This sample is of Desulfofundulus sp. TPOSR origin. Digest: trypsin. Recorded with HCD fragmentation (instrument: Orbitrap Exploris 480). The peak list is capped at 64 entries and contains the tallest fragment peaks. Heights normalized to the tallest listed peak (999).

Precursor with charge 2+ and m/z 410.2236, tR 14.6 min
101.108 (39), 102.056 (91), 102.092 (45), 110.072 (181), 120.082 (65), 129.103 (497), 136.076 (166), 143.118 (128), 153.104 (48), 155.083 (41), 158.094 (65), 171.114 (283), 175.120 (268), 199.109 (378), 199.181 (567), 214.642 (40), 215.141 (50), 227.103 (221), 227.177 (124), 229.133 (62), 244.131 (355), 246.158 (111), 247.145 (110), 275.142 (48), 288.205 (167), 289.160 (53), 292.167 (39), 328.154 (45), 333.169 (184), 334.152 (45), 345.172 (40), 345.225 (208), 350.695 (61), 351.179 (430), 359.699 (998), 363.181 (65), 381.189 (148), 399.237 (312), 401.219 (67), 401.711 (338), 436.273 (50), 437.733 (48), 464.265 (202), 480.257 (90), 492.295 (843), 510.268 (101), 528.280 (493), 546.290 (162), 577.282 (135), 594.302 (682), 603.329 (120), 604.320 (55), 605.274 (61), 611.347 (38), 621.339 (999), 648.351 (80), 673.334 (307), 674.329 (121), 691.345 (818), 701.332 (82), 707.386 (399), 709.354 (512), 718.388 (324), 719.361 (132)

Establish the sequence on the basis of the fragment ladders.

With m/z 410.2236 and charge 2+, the precursor has a neutral mass of 818.433 Da.

Stepping through the y ions from the C-terminus, beginning from water plus a proton (19.018):
y1 175.120: +156.102 = R
y2 246.158: +71.038 = A
y3 345.225: +99.067 = V
y4 492.295: +147.070 = F
y5 621.339: +129.044 = E
y6 718.388: +97.049 = P
Spacing between the final y ion and MH+: 101.05 = T

Stepping through the b ions from the N-terminus, beginning from a proton (1.007):
b2 199.109: +198.102 = possibly P + T
b3 328.154: +129.045 = E

Sequence matched: TPEFVAR (theoretical mass 818.429 Da).

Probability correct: 98%
Peak labels: {"175.120": "y1", "246.158": "y2", "345.225": "y3", "492.295": "y4", "621.339": "y5", "718.388": "y6", "359.699": "y6++", "199.109": "b2", "328.154": "b3", "158.094": "y1-NH3", "229.133": "y2-NH3", "603.329": "y5-H2O", "350.695": "y6-H2O++", "171.114": "a2", "401.219": "prec-H2O++", "401.711": "prec-NH3++", "227.103": "int. PE", "247.145": "int. FV", "102.056": "immonium E", "120.082": "immonium F"}